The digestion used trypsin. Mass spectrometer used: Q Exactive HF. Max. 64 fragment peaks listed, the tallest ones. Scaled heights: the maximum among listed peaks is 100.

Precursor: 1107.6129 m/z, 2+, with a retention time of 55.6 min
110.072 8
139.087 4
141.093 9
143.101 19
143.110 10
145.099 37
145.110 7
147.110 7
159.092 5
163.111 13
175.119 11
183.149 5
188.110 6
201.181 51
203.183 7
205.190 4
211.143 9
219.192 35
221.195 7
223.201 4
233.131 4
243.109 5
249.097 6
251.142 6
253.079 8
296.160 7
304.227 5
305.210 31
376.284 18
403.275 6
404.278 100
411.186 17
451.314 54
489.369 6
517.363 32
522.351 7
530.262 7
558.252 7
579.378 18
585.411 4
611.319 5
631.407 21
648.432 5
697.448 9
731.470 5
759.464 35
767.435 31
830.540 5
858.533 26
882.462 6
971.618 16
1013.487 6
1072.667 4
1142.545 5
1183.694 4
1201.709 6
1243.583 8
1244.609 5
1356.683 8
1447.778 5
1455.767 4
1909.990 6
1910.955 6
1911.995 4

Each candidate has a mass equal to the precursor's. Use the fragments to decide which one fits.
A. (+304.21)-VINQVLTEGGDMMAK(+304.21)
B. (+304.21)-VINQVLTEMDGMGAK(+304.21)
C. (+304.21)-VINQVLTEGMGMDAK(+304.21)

Answer: B ((+304.21)-VINQVLTEMDGMGAK(+304.21)). Looking at matched b and y ions, we get 15 for A, 19 for B and 15 for C.

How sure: confident
Peak annotations: 404.278 -> b1, 451.314 -> y1, 759.464 -> b4, 517.363 -> b2, 767.435 -> y5, 305.210 -> whole tag, 858.533 -> b5, 631.407 -> b3, 579.378 -> y3, 376.284 -> a1, 971.618 -> b6, 1243.583 -> y9, 1356.683 -> y10, 522.351 -> y2, 882.462 -> y6, 1201.709 -> b8, 1013.487 -> y7, 489.369 -> a2, 1447.778 -> b10, 830.540 -> a5, 1142.545 -> y8, 731.470 -> a4, 243.109 -> int NQ, 1072.667 -> b7, 1183.694 -> b8-H2O, 1455.767 -> y11